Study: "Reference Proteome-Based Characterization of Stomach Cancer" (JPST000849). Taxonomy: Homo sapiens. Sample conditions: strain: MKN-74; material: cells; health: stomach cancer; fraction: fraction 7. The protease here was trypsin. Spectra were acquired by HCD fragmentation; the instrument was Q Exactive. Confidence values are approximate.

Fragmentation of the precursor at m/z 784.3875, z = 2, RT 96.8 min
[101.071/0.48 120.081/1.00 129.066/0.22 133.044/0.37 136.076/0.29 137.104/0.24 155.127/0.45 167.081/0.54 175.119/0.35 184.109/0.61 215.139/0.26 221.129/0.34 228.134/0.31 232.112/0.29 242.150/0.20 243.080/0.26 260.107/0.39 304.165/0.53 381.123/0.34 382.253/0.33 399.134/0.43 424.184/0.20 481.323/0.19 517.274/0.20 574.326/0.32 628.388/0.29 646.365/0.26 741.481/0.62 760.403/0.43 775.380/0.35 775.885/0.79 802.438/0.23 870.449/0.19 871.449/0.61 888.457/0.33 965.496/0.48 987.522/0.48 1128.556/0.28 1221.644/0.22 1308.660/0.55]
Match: QMSSFVQNGSTFVK[+8.0142]
Confidence: 98%
Next best: none in contention
Formula: C62[13C]6H106N16[15N]2O22S | Monoisotopic mass: 1566.7592 Da | Intensity explained: 49% | Backbone bonds with an ion: 7 of 13 | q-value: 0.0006 | Observed mass: 1566.760 Da | Order not fixed by the main ion series: Q1-M2, S4-F5, G9-V13
Fragment matches: 120.081 -> immonium F; 775.885 -> precursor-17^2; 871.449 -> y(8)-17; 1308.660 -> y(12); 101.071 -> a(1); 987.522 -> y(9); 155.127 -> y(1); 760.403 -> y(7); 260.107 -> b(2); 775.380 -> precursor-18^2; 888.457 -> y(8); 228.134 -> int. VQ; 232.112 -> a(2); 646.365 -> y(6); 243.080 -> b(2)-17; 1221.644 -> y(11); 870.449 -> y(8)-18